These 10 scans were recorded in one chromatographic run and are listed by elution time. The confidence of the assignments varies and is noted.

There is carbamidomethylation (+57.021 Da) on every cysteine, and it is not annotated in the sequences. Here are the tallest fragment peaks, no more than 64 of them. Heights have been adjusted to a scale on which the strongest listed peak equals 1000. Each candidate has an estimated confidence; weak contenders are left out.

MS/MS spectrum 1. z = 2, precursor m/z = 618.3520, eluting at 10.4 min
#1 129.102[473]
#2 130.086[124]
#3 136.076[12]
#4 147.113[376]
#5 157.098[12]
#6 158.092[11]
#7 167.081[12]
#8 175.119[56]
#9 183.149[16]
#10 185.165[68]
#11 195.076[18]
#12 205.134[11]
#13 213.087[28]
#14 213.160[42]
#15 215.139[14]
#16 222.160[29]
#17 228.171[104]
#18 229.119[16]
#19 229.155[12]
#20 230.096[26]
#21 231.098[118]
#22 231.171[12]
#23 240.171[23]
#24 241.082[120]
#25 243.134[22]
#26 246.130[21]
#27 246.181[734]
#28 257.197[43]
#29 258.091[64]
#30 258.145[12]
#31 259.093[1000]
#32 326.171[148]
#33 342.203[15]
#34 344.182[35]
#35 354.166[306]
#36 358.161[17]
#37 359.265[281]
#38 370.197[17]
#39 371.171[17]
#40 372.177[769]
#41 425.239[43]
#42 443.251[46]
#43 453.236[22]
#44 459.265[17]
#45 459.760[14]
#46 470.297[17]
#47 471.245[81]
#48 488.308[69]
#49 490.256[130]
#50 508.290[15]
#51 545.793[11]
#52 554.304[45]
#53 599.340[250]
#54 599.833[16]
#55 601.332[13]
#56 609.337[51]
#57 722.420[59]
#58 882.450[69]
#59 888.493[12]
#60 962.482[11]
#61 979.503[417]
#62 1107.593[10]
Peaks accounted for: y1 +R at 175.119 | y4 +YGL at 508.290 | y5 +T at 609.337 | y6 +I at 722.420 | y7 +C at 882.450 | y8 +P at 979.503 | y8 2+ at 490.256 | y9 +K at 1107.593 | y9 2+ at 554.304 | b2 +KK at 257.197 | y1-NH3 at 158.092 | y8-NH3 at 962.482 | y9-NH3 2+ at 545.793 | b2-NH3 at 240.171 | immonium Y at 136.076
Suggested sequence: KKPCITYGLR (confidence 0.90)
PTMs: only the fixed ones | Bonds covered: 7 of 9 | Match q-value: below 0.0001 | Observed mass: 1234.689 Da

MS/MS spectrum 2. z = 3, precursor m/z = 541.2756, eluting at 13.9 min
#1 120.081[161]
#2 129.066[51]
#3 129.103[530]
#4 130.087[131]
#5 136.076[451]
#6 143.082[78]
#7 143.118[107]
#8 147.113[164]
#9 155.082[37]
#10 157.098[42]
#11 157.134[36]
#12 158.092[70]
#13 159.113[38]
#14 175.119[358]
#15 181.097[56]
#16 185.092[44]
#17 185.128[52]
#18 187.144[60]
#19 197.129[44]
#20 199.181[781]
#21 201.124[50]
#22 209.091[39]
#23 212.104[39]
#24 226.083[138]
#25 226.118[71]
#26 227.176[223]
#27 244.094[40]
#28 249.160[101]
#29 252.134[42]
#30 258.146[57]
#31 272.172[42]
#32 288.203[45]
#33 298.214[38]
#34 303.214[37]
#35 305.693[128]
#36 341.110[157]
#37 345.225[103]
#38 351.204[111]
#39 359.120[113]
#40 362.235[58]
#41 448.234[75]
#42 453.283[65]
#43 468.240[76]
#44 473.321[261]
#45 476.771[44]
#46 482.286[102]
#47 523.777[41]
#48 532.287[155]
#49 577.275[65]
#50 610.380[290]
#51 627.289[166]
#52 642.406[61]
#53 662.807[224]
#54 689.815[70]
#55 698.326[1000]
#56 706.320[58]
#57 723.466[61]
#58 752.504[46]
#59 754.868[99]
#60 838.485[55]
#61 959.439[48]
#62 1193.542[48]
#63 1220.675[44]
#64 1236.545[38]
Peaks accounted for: y1 +R at 175.119 | y2 +L at 288.203 | y3 +C at 448.234 | y4 +E at 577.275 | y5 +E at 706.320 | y10 2+ at 627.289 | y11 2+ +A at 662.807 | y12 2+ +A at 698.326 | y13 2+ +I at 754.868 | b2 +LI at 227.176 | b3 +A at 298.214 | y1-NH3 at 158.092 | y7-NH3 at 959.439 | y10-NH3 at 1236.545 | y12-NH3 2+ at 689.815 | a2 at 199.181 | internal AG at 129.066 | internal AA at 143.082 | internal IA-CO at 157.134 | internal IA at 185.128 | immonium Y at 136.076
Suggested sequence: LIAAGGYNREECLR (confidence 0.99)
PTMs: only the fixed ones | Bonds covered: 9 of 13 | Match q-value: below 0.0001 | Observed mass: 1620.805 Da

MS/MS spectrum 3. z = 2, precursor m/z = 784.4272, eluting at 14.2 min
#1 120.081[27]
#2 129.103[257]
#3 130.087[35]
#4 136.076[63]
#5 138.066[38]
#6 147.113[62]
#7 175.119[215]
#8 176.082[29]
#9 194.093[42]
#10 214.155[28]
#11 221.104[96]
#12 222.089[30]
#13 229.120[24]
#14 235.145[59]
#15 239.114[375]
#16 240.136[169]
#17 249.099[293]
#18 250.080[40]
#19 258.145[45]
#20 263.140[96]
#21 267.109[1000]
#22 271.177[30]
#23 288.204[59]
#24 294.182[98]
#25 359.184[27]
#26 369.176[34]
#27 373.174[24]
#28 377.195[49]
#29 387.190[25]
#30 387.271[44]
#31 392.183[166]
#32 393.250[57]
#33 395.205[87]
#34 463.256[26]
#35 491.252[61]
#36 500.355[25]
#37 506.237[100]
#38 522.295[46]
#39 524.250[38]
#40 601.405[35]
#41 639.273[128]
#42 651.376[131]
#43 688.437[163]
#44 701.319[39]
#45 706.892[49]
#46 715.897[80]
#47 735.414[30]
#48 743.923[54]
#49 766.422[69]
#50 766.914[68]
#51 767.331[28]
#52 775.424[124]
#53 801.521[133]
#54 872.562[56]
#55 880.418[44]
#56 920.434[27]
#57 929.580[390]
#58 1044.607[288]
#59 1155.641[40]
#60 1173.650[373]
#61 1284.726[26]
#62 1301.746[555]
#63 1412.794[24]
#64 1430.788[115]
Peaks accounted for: y1 +R at 175.119 | y2 +L at 288.204 | y3 +V at 387.271 | y4 +I at 500.355 | y5 +T at 601.405 | y6 +S at 688.437 | y7 +I at 801.521 | y8 +A at 872.562 | y9 +G at 929.580 | y10 +D at 1044.607 | y11 +E at 1173.650 | y12 +K at 1301.746 | y12 2+ at 651.376 | y13 +E at 1430.788 | y13 2+ at 715.897 | b2 +HE at 267.109 | b3 +K at 395.205 | b4 +E at 524.250 | b5 +D at 639.273 | b7 +GA at 767.331 | b8 +I at 880.418 | y2-NH3 at 271.177 | y11-H2O at 1155.641 | y12-NH3 at 1284.726 | y13-H2O 2+ at 706.892 | b2-H2O at 249.099 | b3-H2O at 377.195 | b4-H2O at 506.237 | a2 at 239.114 | p-H2O 2+ at 775.424 | internal EK-H2O at 240.136 | internal EK at 258.145 | internal EKE-H2O at 369.176 | internal KED at 373.174 | internal EKE at 387.190
Suggested sequence: HEKEDGAISTIVLR (confidence 0.99)
PTMs: none | Bonds covered: 13 of 13 | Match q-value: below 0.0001 | Observed mass: 1566.840 Da

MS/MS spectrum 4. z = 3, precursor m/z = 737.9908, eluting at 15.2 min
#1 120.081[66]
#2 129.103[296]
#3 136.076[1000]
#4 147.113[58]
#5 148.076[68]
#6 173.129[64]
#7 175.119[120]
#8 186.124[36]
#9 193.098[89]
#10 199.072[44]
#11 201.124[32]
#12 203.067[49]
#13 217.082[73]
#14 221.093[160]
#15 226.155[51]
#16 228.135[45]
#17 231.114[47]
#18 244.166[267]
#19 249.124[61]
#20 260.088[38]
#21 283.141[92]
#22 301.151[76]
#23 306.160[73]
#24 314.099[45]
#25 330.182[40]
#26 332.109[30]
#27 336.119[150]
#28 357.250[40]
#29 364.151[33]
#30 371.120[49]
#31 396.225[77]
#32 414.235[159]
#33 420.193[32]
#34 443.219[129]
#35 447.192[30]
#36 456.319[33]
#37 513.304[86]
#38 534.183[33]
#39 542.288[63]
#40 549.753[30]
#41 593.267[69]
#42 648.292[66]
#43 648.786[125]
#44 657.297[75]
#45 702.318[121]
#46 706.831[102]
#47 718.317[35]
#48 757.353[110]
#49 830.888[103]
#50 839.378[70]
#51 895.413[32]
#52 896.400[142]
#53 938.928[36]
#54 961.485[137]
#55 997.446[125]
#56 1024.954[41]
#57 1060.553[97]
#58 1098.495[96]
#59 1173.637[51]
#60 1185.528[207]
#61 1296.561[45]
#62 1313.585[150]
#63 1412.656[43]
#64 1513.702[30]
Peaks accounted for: y1 +R at 175.119 | y2 +M at 306.160 | y3 +H at 443.219 | y4 +V at 542.288 | y5 +C at 702.318 | y6 +H at 839.378 | y6 2+ at 420.193 | y7 +G at 896.400 | y8 +T at 997.446 | y9 +T at 1098.495 | y9 2+ at 549.753 | y10 +S at 1185.528 | y10 2+ at 593.267 | y11 +Q at 1313.585 | y11 2+ at 657.297 | y12 +V at 1412.656 | y12 2+ at 706.831 | y13 +T at 1513.702 | y13 2+ at 757.353 | y14 2+ +F at 830.888 | y15 2+ +E at 895.413 | y16 2+ +S at 938.928 | y18 2+ +GD at 1024.954 | b2 +YG at 221.093 | b3 +D at 336.119 | y11-NH3 at 1296.561 | y11-H2O 2+ at 648.292 | y11-NH3 2+ at 648.786 | b5-H2O at 534.183 | a2 at 193.098 | internal TV-CO at 173.129 | internal SE-H2O at 199.072 | internal TV at 201.124 | internal DS at 203.067 | internal SE at 217.082 | internal VQ at 228.135 | internal FT-H2O at 231.114 | internal FT at 249.124 | internal GDS at 260.088 | internal DSE-H2O at 314.099 | internal DSE at 332.109 | internal SEF at 364.151 | immonium F at 120.081 | immonium Y at 136.076
Suggested sequence: YGDSEFTVQSTTGHCVHMR (confidence 0.99)
PTMs: only the fixed ones | Bonds covered: 18 of 18 | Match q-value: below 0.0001 | Observed mass: 2210.951 Da
Probably co-isolated: DGKLVSESSDVLPK (2+, m/z 737.39): y1 at 147.113 | y2 at 244.166 | b3 at 301.151 | y3 at 357.250 | b4 at 414.235 | y4 at 456.319 | b5 at 513.304 | y9 at 961.485 | y10 at 1060.553 | y11 at 1173.637

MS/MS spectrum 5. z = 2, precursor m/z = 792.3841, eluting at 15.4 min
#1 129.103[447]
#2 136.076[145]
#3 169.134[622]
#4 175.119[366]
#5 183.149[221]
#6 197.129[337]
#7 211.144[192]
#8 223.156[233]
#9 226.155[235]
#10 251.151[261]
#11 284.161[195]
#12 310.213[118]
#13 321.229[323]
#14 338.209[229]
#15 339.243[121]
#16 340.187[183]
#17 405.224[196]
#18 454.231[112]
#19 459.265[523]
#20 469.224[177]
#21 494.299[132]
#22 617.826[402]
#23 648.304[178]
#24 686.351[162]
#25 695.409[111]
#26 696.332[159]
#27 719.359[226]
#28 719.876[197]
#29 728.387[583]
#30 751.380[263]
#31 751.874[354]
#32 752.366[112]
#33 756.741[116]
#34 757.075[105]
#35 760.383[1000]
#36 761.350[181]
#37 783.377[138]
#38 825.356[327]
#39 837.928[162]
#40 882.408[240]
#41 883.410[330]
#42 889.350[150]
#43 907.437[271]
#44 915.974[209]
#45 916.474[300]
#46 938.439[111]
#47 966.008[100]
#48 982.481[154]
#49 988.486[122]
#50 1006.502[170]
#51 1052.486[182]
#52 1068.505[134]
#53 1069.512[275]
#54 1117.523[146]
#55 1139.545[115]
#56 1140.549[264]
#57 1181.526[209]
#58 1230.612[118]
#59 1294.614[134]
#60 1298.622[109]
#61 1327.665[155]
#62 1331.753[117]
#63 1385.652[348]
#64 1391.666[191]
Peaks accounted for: y1 +R at 175.119 | y3 +M[Oxidation]F at 469.224 | y7 at 889.350 | b2 +KP at 226.155 | b3 +L at 339.243 | b6 +ENL at 695.409 | y3-CH4SO at 405.224 | y7-CH4SO at 825.356 | y8-CH4SO at 938.439 | y9-CH4SO at 1052.486 | y10-CH4SO at 1181.526 | y11-CH4SO at 1294.614 | y12-CH4SO at 1391.666 | b3-H2O at 321.229 | p-CH4SO 2+ at 760.383 | p-H2O 2+ at 783.377
Suggested sequence: KPLENLGM[Oxidation]TDM[Oxidation]FR (confidence 0.90)
PTMs: oxidation on M8 and oxidation on M11 | Bonds covered: 5 of 12 | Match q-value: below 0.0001 | Observed mass: 1582.754 Da

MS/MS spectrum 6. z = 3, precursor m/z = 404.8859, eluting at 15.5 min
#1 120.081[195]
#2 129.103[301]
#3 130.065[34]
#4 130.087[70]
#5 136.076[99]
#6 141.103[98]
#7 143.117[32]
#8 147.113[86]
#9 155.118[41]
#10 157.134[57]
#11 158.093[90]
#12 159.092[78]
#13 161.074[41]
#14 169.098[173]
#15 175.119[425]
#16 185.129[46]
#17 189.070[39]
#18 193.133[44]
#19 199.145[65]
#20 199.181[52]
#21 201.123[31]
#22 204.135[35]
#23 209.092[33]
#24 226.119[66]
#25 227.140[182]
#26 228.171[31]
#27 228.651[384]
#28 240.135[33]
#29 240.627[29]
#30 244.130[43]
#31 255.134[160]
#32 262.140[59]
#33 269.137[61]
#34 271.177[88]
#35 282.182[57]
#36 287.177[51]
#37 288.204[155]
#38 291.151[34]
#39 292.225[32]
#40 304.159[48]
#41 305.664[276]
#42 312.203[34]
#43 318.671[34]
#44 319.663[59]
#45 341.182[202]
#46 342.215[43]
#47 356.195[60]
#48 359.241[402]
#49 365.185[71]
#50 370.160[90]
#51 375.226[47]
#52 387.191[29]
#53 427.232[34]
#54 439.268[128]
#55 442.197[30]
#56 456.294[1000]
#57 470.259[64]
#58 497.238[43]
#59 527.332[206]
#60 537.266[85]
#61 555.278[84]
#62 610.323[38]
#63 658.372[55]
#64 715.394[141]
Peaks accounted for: y1 +R at 175.119 | y4 +WHG at 555.278 | b4 at 527.332 | b5 +M at 658.372 | y1-NH3 at 158.093 | y4-H2O at 537.266 | immonium W at 159.092
Suggested sequence: LREKMWHGR (confidence 0.75); alternatively anything else (confidence 0.25)
Observed mass: 1211.636 Da

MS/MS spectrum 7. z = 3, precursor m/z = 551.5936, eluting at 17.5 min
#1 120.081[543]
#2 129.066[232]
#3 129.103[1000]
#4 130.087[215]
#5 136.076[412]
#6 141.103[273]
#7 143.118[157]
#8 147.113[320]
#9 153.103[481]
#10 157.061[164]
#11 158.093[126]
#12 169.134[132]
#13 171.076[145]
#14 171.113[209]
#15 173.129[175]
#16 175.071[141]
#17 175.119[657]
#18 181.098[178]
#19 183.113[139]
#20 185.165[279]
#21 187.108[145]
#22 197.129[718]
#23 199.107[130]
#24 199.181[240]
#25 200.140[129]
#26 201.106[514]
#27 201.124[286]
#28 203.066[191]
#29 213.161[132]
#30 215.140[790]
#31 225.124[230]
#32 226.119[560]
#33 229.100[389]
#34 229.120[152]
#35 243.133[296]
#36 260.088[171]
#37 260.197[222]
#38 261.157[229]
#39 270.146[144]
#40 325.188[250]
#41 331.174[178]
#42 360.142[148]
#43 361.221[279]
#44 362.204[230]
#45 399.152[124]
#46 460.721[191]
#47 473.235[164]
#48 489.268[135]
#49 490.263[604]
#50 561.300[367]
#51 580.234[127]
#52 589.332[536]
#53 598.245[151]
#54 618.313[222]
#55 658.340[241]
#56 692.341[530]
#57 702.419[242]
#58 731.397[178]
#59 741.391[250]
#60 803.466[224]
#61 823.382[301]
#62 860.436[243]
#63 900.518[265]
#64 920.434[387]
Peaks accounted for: y1 +K at 147.113 | y2 +N at 261.157 | y3 +T at 362.204 | y4 +Q at 490.263 | y5 +A at 561.300 | y6 +M at 692.341 | y7 +M at 823.382 | y8 +P at 920.434 | y8 2+ at 460.721 | b2 +SD at 203.066 | b3 +G at 260.088 | y1-H2O at 129.103 | y1-NH3 at 130.087 | y4-NH3 at 473.235 | a2 at 175.071 | internal PMM at 360.142
Suggested sequence: SDGSTVSVPMMAQTNK (confidence 0.99)
PTMs: none | Bonds covered: 10 of 15 | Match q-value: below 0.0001 | Observed mass: 1651.759 Da

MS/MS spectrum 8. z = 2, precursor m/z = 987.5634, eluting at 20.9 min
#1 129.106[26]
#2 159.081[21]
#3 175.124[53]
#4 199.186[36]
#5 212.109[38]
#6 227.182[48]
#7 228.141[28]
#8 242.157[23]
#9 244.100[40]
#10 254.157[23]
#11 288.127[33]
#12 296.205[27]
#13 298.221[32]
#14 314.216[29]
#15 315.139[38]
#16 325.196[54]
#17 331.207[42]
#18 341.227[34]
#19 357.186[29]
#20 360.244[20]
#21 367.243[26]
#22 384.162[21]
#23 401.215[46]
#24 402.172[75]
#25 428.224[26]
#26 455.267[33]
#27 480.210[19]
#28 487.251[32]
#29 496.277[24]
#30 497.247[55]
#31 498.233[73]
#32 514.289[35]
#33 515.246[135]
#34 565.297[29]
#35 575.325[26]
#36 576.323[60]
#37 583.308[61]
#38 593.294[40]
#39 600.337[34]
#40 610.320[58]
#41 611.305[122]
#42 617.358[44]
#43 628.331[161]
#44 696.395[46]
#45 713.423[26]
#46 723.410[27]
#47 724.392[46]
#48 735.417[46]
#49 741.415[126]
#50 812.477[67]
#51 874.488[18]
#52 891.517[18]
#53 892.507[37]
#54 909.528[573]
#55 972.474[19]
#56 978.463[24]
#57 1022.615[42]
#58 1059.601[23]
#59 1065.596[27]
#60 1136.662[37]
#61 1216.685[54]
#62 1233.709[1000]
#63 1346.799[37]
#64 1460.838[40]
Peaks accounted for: y9 at 812.477 | y10 +P at 909.528 | y10 2+ at 455.267 | y11 +L at 1022.615 | y12 +N at 1136.662 | y13 +P at 1233.709 | y13 2+ at 617.358 | y14 +I at 1346.799 | y15 +N at 1460.838 | b5 at 514.289 | b6 +N at 628.331 | b7 +I at 741.415 | b10 +PNL at 1065.596 | y10-NH3 at 892.507 | y13-NH3 at 1216.685 | b5-H2O at 496.277 | b6-H2O at 610.320 | b6-NH3 at 611.305 | b7-H2O at 723.410 | b7-NH3 at 724.392 | a6 at 600.337 | a7 at 713.423
Suggested sequence: ILSAENIPNLPPGGGLAGKR (confidence 0.90)
PTMs: none | Bonds covered: 7 of 19 | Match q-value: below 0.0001 | Observed mass: 1973.112 Da

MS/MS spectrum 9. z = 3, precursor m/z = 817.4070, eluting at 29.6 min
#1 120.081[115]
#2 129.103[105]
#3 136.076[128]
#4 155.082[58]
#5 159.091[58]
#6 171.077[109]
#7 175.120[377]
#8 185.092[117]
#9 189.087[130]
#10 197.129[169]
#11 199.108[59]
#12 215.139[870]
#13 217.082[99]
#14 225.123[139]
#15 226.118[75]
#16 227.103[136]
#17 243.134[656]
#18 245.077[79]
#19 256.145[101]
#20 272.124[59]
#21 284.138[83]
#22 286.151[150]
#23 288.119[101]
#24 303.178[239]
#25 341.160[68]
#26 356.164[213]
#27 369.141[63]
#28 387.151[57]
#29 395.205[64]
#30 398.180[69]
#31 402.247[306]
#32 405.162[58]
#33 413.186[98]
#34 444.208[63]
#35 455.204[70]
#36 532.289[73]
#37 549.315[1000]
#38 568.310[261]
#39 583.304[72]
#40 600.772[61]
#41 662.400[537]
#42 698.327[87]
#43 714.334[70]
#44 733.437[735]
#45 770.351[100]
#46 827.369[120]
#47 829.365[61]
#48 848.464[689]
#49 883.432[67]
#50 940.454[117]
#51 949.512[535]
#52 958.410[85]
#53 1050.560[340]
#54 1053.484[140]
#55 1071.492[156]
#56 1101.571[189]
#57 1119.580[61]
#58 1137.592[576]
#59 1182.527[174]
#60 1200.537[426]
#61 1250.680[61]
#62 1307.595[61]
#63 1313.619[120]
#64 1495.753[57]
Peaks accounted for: y1 +R at 175.120 | y2 +Q at 303.178 | y3 +V at 402.247 | y4 +F at 549.315 | y5 +I at 662.400 | y6 +A at 733.437 | y7 +D at 848.464 | y8 +T at 949.512 | y9 +T at 1050.560 | y10 +S at 1137.592 | y11 +I at 1250.680 | b2 +EL at 243.134 | b6 at 714.334 | b9 +NKD at 1071.492 | b10 +E at 1200.537 | b10 2+ at 600.772 | b11 +I at 1313.619 | y2-NH3 at 286.151 | y4-NH3 at 532.289 | y10-H2O at 1119.580 | b2-H2O at 225.123 | b3-H2O at 356.164 | b4-H2O at 413.186 | b9-H2O at 1053.484 | b10-H2O at 1182.527 | a2 at 215.139 | internal GP at 155.082 | internal ST-H2O at 171.077 | internal ST at 189.087 | internal TD at 217.082 | internal DE at 245.077 | internal PW-CO at 256.145 | internal PW at 284.138 | internal TDA at 288.119 | internal GPW at 341.160 | internal STTD at 405.162 | internal GPWN at 455.204 | internal PWNKDE at 770.351 | immonium F at 120.081 | immonium W at 159.091
Suggested sequence: ELMGPWNKDEISTTDAIFVQR (confidence 0.99)
PTMs: none | Bonds covered: 14 of 20 | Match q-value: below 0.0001 | Observed mass: 2449.199 Da

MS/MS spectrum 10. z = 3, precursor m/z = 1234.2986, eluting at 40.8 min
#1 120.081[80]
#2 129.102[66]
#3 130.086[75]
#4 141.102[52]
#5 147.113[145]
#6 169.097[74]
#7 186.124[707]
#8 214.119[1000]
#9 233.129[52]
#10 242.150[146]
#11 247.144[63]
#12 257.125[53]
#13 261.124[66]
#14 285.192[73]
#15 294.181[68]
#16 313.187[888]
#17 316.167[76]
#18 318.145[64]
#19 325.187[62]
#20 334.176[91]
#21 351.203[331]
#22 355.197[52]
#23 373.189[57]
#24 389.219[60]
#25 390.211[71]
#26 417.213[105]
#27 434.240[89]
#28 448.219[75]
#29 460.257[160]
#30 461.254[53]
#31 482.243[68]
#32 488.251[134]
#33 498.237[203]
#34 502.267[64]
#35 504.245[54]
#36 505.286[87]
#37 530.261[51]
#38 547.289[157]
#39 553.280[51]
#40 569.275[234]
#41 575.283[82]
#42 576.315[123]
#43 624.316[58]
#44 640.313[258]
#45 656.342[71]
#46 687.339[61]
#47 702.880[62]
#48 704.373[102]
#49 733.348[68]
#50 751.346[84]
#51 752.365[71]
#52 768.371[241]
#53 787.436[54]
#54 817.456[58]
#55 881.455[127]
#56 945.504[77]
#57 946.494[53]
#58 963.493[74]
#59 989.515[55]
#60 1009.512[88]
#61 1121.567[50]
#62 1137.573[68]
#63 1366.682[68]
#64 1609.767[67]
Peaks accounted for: y1 +K at 147.113 | y2 +F at 294.181 | y3 +G at 351.203 | y4 +M[Oxidation] at 498.237 | y5 +A at 569.275 | y6 +A at 640.313 | y7 +Q at 768.371 | y8 +I at 881.455 | y9 +Q at 1009.512 | y10 +Q at 1137.573 | y12 +TQ at 1366.682 | y15 +GGE at 1609.767 | b2 +NV at 214.119 | b3 +V at 313.187 | b4 +F at 460.257 | b5 +S at 547.289 | b9 at 963.493 | b11 +AS at 1121.567 | y1-H2O at 129.102 | y1-NH3 at 130.086 | y3-NH3 at 334.176 | y4-CH4SO at 434.240 | y6-CH4SO at 576.315 | y7-CH4SO at 704.373 | y7-NH3 at 751.346 | y8-CH4SO at 817.456 | b5-NH3 at 530.261 | a2 at 186.124 | a3 at 285.192 | internal PY-CO at 233.129 | internal LQ at 242.150 | internal VF at 247.144 | internal QQ at 257.125 | internal PY at 261.124 | internal LAM at 316.167 | internal PYG at 318.145 | internal MLQ at 373.189 | internal PYGV at 417.213 | internal PYGVA at 488.251 | internal PYGVAS at 575.283 | immonium F at 120.081
Suggested sequence: NVVFSPYGVASVLAMLQLTTGGETQQQIQAAM[Oxidation]GFK (confidence 0.99)
PTMs: oxidation on M32 | Bonds covered: 18 of 34 | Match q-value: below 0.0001 | Observed mass: 3699.874 Da

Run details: The sample comes from Homo sapiens. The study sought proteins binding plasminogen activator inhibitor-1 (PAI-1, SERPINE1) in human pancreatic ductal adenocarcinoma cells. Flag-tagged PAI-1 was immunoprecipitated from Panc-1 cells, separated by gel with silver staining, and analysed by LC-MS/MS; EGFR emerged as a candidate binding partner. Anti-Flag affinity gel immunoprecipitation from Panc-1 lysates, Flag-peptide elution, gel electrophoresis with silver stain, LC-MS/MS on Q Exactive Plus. The sample: strain: Panc-1; material: pancreatic ductal adenocarcinoma cells; treatment: pull-down with bait Flag-PAI-1; extract: anti-Flag immunoprecipitate. Digestion was done with trypsin. Acquisition: HCD on Q Exactive Plus.